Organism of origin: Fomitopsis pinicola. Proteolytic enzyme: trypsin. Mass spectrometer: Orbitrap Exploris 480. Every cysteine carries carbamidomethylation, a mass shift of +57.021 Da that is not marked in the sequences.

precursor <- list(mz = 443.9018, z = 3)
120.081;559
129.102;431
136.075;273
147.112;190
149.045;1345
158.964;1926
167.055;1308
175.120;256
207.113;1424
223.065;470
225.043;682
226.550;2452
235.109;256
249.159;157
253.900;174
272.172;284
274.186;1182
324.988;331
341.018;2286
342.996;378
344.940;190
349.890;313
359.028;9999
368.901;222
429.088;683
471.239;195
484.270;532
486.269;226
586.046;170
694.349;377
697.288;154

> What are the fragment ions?
y1+ +R (175.120), y2+ +V (274.186), y4+ +PD (486.269), y9++ (484.270), b2+ +SF (235.109), b10++ (471.239), a2+ (207.113), imm F (120.081)

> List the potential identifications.
SFGAPGQAKPDVR
Confidence: firm

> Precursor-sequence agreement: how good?
Calculated m/z 443.9018 implies an error of -0.1 ppm.

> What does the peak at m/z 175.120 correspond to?
m/z 175.120: y1+, the last residue (R), charge 1+.

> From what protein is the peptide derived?
Major facilitator superfamily (MFS) profile domain-containing protein (FOMPIDRAFT_1134371, S8EXW6, Fomitopsis schrenkii), residues 192 to 204; number of other genes with the same peptide: 1.

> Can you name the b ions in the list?
b2 and b10.